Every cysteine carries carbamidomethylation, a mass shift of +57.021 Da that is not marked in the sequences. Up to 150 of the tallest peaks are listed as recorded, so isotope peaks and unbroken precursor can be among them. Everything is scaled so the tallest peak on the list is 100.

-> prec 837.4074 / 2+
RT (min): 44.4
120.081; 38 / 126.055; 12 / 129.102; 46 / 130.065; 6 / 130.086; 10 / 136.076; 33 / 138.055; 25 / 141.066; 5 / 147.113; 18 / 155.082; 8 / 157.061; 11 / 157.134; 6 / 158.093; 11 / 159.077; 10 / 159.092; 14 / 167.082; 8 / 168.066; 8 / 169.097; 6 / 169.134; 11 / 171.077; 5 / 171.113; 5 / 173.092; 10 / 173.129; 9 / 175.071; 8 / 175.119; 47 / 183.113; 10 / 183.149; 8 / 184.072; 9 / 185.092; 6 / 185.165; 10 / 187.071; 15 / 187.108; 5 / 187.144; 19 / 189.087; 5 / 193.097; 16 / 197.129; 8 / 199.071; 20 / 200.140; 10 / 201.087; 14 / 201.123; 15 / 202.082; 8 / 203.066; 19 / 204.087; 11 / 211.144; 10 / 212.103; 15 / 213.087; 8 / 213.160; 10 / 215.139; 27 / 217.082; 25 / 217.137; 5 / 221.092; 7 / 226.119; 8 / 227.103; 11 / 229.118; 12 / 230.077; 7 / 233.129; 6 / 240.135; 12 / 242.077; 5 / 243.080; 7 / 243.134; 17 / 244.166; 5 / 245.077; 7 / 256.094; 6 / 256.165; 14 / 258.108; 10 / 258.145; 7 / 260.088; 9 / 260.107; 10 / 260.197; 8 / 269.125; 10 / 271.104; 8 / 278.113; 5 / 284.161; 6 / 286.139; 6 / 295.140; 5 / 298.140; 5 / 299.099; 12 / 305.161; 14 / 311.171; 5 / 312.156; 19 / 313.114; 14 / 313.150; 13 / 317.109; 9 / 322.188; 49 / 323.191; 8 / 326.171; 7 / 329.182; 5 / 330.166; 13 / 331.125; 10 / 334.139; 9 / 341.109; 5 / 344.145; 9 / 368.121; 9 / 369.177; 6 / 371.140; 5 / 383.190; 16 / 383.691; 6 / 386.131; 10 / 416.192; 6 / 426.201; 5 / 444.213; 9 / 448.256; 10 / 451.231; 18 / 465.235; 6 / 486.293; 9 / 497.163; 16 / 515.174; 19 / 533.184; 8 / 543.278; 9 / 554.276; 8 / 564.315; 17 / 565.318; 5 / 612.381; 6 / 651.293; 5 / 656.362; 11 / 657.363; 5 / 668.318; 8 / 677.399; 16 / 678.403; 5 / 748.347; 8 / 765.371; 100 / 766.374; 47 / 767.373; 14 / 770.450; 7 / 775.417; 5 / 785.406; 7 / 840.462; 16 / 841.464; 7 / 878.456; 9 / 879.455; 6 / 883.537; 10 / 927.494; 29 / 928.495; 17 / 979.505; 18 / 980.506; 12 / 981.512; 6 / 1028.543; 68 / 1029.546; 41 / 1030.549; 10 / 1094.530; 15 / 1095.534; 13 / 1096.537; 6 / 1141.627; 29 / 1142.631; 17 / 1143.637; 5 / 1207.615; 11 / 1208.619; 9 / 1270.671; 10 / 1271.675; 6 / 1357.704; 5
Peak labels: y1 +R (175.12), y2 +F (322.19), y3 +E (451.23), y4 +I (564.32), y5 +I (677.40), y6 +Y (840.46), y7 +S (927.49), y8 +T (1028.54), y9 +I (1141.63), y10 +E (1270.67), y11 +S (1357.70), b2 +SD (203.07), b3 +G (260.09), b4 +G (317.11), b6 +SE (533.18), y1-17 (158.09), y2-17 (305.16), b3-18 (242.08), b4-18 (299.10), b5-18 (386.13), b6-18 (515.17), a2 (175.07), internal-GGS-18 (184.07), internal-GGS (202.08), internal-DGG (230.08), internal-SEI-18 (312.16), internal-SEI (330.17), internal-GGSE (331.13), internal-ITSY (465.24), immonium F (120.08), immonium Y (136.08), y2 isotope (323.19), y4 isotope (565.32), y5 isotope (678.40), y6 isotope (841.46), y7 isotope (928.50), y8 isotope (1029.55), y8 2nd isotope (1030.55), y9 isotope (1142.63), y9 2nd isotope (1143.64), y10 isotope (1271.68)
Plausible peptides:
  SDGGSEITSYIIEFR (very strong)
PTMs: none; Chemical formula: C73H112N18O27; Mass error: +3.5 ppm; Share of listed intensity explained: 36%; Precursor neutral mass: 1672.800 Da
Probable co-eluting peptide: AKEDVIEMQGTVLDTLPNTMFR, charge 3, m/z 836.76; its peaks: b2 (200.14), b3 (329.18), b5 (543.28), y4 (554.28), b6 (656.36), y5 (668.32), y6 (765.37), b7 (785.41), y7 (878.46), y8 (979.51), y9 (1094.53), y10 (1207.62)

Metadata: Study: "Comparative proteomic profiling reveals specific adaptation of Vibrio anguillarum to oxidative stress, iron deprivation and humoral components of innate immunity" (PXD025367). The sample: organism: Vibrio anguillarum. The sample was digested using trypsin. Tandem mass spectra were obtained on Q Exactive by means of HCD fragmentation.